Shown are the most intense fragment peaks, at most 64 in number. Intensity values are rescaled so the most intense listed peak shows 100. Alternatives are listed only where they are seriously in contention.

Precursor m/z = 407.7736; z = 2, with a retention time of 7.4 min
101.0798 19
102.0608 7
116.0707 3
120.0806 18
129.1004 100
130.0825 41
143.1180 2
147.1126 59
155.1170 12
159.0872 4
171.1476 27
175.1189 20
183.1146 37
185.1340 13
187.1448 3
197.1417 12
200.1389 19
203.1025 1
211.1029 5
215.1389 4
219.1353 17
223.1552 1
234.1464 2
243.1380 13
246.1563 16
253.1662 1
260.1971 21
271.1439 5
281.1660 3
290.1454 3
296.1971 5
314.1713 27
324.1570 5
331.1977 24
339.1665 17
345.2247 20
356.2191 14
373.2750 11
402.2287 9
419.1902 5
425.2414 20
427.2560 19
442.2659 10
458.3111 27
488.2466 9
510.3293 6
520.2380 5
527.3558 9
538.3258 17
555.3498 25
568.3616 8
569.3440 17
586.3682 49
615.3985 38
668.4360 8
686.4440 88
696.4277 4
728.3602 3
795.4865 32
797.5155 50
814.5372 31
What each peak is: 129.10: y1-H2O; 147.11: y1; 183.11: b2-NH3; 200.14: b2; 260.20: y2; 296.20: b3-NH3; 314.17: ALE internal; 356.22: LEI internal; 425.24: b4-NH3; 427.26: ALEI internal; 442.27: b4; 527.36: a5; 538.33: b5-NH3; 555.35: b5; 668.44: b6; 686.44: y6; 814.54: parent
Match: KALEIIK
How sure: fair, 75%
Other candidates: -

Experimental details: The sample was digested using trypsin.